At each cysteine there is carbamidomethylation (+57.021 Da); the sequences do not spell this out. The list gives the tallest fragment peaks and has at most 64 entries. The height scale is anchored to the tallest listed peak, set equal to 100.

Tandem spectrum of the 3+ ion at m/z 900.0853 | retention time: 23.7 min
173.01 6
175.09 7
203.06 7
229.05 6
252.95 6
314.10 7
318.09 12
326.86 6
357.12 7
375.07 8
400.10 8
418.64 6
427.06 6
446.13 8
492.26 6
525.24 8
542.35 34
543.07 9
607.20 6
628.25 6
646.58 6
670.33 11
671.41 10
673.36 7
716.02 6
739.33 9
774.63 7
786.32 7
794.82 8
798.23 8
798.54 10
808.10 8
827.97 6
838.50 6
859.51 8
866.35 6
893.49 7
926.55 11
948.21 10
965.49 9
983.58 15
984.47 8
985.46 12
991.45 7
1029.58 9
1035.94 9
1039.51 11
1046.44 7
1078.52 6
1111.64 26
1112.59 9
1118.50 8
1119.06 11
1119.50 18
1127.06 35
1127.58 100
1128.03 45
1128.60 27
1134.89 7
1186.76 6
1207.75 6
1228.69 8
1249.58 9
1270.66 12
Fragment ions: 203.06 is b2; 318.09 is b3; 357.12 is b4-H2O; 375.07 is b4; 400.10 is y7²⁺; 446.13 is b5; 492.26 is y10²⁺; 525.24 is b6-H2O; 542.35 is y5; 670.33 is y6; 673.36 is b15²⁺; 786.32 is b9-H2O; 794.82 is b17²⁺ or y25³⁺; 798.54 is y7; 926.55 is y9; 948.21 is y19²⁺; 965.49 is y10-H2O; 983.58 is y10; 984.47 is y10 13C; 991.45 is y20²⁺; 1111.64 is y11; 1112.59 is y11 13C; 1127.06 is y23²⁺; 1207.75 is y12-NH3
Candidate: SDDGAPSSSGGRGDVELQGGAQQPAQAR 99%
Mods: none; Chemical formula: C106H172N38O45; Precursor mass error: +0.1 ppm; Intensity explained: 38%; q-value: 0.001; From protein: Uncharacterized protein (CHLRE_09g405701v5, A0A2K3DF94); Precursor neutral mass: 2697.234 Da

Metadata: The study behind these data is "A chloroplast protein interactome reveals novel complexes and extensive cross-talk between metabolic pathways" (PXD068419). The biological source of the sample is Chlamydomonas reinhardtii. Proteins were subjected to digestion with trypsin. Instrument | Orbitrap Fusion Lumos. Fragment m/z values are accurate only to about 0.5.